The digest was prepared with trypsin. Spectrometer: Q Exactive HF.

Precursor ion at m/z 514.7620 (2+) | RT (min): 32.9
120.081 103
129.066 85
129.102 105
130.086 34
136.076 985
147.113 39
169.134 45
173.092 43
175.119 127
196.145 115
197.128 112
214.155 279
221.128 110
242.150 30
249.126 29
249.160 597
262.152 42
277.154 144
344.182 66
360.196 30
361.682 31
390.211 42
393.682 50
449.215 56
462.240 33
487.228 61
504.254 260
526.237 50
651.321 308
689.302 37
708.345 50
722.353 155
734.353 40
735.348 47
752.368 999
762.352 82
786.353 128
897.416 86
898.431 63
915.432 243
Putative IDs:
1. LYTFNQSR - 0.99
PTMs: none
Theoretical neutral mass: 1027.5087 Da
Mass error: +0.7 ppm
Intensity explained: 70%
Bonds covered: 7 of 7
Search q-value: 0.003
Ion assignments: 175.12 y1 +R, 262.15 y2 +S, 390.21 y3 +Q, 504.25 y4 +N, 651.32 y5 +F, 752.37 y6 +T, 915.43 y7 +Y, 277.15 b2 +LY, 487.23 y4-NH3, 734.35 y6-H2O, 735.35 y6-NH3, 897.42 y7-H2O, 449.22 y7-H2O^2+, 360.20 b3-H2O, 249.16 a2, 120.08 F immonium, 136.08 Y immonium